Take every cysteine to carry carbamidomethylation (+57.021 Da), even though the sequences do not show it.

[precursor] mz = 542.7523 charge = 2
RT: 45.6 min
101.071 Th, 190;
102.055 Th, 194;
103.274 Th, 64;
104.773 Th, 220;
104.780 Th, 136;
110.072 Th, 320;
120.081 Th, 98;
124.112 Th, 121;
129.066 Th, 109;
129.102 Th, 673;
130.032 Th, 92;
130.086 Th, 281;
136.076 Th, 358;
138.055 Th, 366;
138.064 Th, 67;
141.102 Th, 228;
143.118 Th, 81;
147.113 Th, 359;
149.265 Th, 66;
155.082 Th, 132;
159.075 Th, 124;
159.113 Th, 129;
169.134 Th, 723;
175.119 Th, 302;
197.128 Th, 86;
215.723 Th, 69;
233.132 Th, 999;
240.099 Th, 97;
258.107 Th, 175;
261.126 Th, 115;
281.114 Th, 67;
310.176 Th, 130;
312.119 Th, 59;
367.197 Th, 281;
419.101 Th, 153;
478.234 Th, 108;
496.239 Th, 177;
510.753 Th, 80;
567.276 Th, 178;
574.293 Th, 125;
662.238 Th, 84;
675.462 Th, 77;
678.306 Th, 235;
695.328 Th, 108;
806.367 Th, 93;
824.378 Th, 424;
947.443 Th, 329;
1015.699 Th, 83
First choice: M[Oxidation]IEQAEGYK
Confidence in the match: near certain
Theoretical neutral mass: 1083.4907 Da
Precursor error: -0.6 ppm
From protein: Protein HflK (hflK, A0ABR4RBU8)
Location: 305-313
Species: Bordetella bronchiseptica
Measured neutral mass: 1083.490 Da
Order taken from the database: M1-I2
Interpreted peaks:
101.071 Th, 190 = Imm-Q;
102.055 Th, 194 = Imm-E;
103.274 Th, 64 = ?;
104.773 Th, 220 = ?;
104.780 Th, 136 = ?;
110.072 Th, 320 = ?;
120.081 Th, 98 = ?;
124.112 Th, 121 = ?;
129.066 Th, 109 = ?;
129.102 Th, 673 = y1-H2O;
130.032 Th, 92 = ?;
130.086 Th, 281 = y1-NH3;
136.076 Th, 358 = Imm-Y;
138.055 Th, 366 = ?;
138.064 Th, 67 = ?;
141.102 Th, 228 = ?;
143.118 Th, 81 = ?;
147.113 Th, 359 = y1;
149.265 Th, 66 = ?;
155.082 Th, 132 = ?;
159.075 Th, 124 = ?;
159.113 Th, 129 = ?;
169.134 Th, 723 = ?;
175.119 Th, 302 = ?;
197.128 Th, 86 = b2-CH4SO;
215.723 Th, 69 = ?;
233.132 Th, 999 = a2;
240.099 Th, 97 = internal-AEG-H2O;
258.107 Th, 175 = internal-AEG;
261.126 Th, 115 = b2;
281.114 Th, 67 = ?;
310.176 Th, 130 = y2;
312.119 Th, 59 = ?;
367.197 Th, 281 = y3;
419.101 Th, 153 = ?;
478.234 Th, 108 = y4-H2O;
496.239 Th, 177 = y4;
510.753 Th, 80 = precursor-CH4SO++;
567.276 Th, 178 = y5;
574.293 Th, 125 = ?;
662.238 Th, 84 = ?;
675.462 Th, 77 = ?;
678.306 Th, 235 = y6-NH3;
695.328 Th, 108 = y6;
806.367 Th, 93 = y7-H2O;
824.378 Th, 424 = y7;
947.443 Th, 329 = ?;
1015.699 Th, 83 = ?

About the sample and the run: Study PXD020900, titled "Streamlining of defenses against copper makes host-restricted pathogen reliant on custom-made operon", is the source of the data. The sample is from Bordetella bronchiseptica. Experimental condition: material: cells; medium: Stainer-Scholte medium. Proteins were proteolysed with trypsin. Note that the instrument was Q Exactive.